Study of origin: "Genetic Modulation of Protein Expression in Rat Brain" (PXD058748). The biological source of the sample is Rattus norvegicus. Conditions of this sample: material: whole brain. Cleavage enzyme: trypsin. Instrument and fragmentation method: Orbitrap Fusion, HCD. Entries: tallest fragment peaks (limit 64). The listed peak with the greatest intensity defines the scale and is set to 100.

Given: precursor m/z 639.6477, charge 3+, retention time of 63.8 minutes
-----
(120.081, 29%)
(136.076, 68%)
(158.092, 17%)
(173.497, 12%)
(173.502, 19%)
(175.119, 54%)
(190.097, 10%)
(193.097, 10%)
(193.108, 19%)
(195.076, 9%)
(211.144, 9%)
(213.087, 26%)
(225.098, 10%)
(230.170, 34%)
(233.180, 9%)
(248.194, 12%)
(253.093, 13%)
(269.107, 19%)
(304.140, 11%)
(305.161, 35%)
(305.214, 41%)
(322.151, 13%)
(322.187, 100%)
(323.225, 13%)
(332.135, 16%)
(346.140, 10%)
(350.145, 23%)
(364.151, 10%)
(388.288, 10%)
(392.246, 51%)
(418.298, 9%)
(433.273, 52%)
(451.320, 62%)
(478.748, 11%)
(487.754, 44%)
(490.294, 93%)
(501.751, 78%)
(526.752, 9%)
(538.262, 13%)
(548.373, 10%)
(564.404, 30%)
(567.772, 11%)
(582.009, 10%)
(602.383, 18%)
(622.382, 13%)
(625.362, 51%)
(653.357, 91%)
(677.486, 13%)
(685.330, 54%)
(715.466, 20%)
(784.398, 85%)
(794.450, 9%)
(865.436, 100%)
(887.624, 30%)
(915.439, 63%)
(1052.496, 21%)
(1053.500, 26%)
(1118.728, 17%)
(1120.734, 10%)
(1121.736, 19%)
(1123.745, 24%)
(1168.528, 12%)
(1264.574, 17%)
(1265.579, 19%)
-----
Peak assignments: y1 +R at 175.12, y2 +F at 322.19, y4 +SE at 538.26, y5 +F at 685.33, y6 +V at 784.40, y7 +M at 915.44, y8 +H at 1052.50, y8(2+) at 526.75, y10 +PD at 1264.57, b1 +[+304.2071]-Q at 433.27, b2 +G at 490.29, b3 +Y at 653.36, b5 +PD at 865.44, b6(2+) +H at 501.75, y1-NH3 at 158.09, y2-NH3 at 305.16, a3 at 625.36, internal PD at 213.09, internal DH-CO at 225.10, internal DH at 253.09, internal HM at 269.11, internal FSE-H2O at 346.14, internal PDH at 350.15, internal FSE at 364.15, imm F at 120.08, imm Y at 136.08, intact tag at 305.21, y8+i at 1053.50, y10+i at 1265.58
Assignment: [+304.2071]-QGYPDHMVFSEFR
Probability: 0.99
Measured neutral mass: 1915.921 Da